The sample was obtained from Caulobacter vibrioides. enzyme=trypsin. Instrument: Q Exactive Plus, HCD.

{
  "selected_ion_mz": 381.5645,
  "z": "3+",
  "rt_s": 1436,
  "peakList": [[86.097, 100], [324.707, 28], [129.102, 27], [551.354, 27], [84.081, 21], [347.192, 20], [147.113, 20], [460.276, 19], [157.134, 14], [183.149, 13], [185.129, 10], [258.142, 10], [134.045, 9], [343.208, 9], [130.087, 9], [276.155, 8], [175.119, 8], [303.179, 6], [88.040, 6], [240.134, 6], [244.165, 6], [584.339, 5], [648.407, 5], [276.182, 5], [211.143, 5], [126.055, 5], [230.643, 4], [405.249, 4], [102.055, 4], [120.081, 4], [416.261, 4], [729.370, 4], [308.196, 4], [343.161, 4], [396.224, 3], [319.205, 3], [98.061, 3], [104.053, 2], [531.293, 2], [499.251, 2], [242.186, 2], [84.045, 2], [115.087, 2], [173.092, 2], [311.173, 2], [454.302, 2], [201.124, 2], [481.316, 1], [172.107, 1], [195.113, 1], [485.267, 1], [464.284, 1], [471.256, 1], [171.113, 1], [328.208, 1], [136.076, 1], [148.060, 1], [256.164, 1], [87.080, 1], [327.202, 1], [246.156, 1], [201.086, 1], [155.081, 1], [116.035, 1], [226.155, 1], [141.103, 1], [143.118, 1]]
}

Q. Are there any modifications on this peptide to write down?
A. No reportable modification.

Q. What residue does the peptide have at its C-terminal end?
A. K, that is, lysine.

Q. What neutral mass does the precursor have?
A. By the relation M = (m/z − 1.00728) × 3, M is 1141.672 Da.

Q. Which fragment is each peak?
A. 147.113 y1 +K; 276.155 y2 +E; 347.192 y3 +A; 460.276 y4 +L; 230.643 y4^2; 242.186 b2 +LK; 584.339 b6; 129.102 y1-H2O; 130.087 y1-NH3; 258.142 y2-H2O; 143.118 VA-CO internal; 157.134 LA-CO internal; 171.113 VA internal; 173.092 AE-CO internal; 185.129 LA internal; 201.086 AE internal; 343.161 VADG internal; 84.045 immonium E-H2O; 84.081 immonium K-NH3; 86.097 immonium L/I; 88.040 immonium D; 102.055 immonium E

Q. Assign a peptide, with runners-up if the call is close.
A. LKVADGVLAEK, confident, 99%

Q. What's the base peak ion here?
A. The ion at m/z 86.097 is immonium L/I, corresponding to the immonium ion of leucine or isoleucine.

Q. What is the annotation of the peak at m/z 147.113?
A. The peak at m/z 147.113 comes from y1, that is, the last residue (K), charge 1+.

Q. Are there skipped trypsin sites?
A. Uncut after K2; total 1.